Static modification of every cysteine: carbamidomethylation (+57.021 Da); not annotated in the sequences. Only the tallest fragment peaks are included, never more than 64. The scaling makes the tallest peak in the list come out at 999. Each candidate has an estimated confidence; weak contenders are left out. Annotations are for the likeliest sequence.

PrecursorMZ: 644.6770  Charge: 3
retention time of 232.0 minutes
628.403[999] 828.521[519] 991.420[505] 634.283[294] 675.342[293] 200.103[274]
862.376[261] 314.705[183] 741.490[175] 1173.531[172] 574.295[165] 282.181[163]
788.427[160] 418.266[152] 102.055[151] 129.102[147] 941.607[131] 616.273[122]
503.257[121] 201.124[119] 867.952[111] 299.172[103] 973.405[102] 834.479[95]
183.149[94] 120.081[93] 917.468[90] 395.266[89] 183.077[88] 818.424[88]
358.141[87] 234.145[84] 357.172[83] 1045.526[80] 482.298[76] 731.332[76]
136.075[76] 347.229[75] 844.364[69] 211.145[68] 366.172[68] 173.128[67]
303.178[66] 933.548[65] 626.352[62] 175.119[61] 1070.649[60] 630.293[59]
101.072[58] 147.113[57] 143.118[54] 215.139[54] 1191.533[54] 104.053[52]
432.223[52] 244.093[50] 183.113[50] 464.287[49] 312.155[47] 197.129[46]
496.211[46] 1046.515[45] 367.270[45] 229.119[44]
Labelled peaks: 147.113 [y1], 234.145 [y2], 347.229 [y3], 418.266 [y4], 628.403 [y6], 314.705 [y6++], 741.490 [y7], 828.521 [y8], 941.607 [y9], 1070.649 [y10], 634.283 [b6], 731.332 [b7], 366.172 [b7++], 862.376 [b8], 991.420 [b9], 496.211 [b9++], 1191.533 [b11], 129.102 [y1-H2O], 201.124 [y4-NH3++], 616.273 [b6-H2O], 844.364 [b8-H2O], 973.405 [b9-H2O], 1173.531 [b11-H2O], 183.149 [internal LP-CO], 211.145 [internal LP], 282.181 [internal PIA], 358.141 [internal PME], 395.266 [internal LPIA], 482.298 [internal PIALS], 101.072 [immonium Q], 102.055 [immonium E], 104.053 [immonium M], 136.075 [immonium Y]
What it could be:
  (-17.03)-QSYKGSPMEISLPIALSK - 0.99
PTMs: cyclisation to pyroglutamate on the N-terminus; Chemical formula: C87H142N20O27S; Calculated monoisotopic mass: 1931.0074 Da; Backbone bonds with an ion: 11 of 17; Species: Homo sapiens; Observed mass: 1931.009 Da; Residues whose order the peaks leave open: Q1-S6, P13-I14

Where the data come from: Material from Homo sapiens was analysed. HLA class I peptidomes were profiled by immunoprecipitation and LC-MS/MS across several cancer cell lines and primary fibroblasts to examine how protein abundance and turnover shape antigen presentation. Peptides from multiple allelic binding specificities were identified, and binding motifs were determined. Sample conditions: strain: HCC1937; material: cells; extract: HLA class I bound peptides (immunoprecipitation); method: Q Exactive. Dissociation method: HCD.